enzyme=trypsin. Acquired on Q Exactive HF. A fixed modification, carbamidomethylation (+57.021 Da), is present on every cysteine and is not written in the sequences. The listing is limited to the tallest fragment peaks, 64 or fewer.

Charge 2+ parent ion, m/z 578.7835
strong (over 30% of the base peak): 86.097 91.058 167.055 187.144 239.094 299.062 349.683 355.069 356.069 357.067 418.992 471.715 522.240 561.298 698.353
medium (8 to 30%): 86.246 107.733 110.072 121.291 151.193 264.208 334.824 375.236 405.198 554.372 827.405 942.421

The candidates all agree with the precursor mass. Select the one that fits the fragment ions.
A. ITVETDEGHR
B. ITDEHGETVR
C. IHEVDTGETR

The peptide is ITDEHGETVR (B). Totals of matched b and y ions: 3 for A, 8 for B and 1 for C.

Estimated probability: 99%
Matched peaks:
375.236: y(3) +TVR
561.298: y(5) +GE
698.353: y(6) +H
349.683: y(6)++
827.405: y(7) +E
942.421: y(8) +D
471.715: y(8)++
522.240: y(9)++ +T
405.198: y(7)-H2O++
187.144: a(2)
86.097: imm L/I
110.072: imm H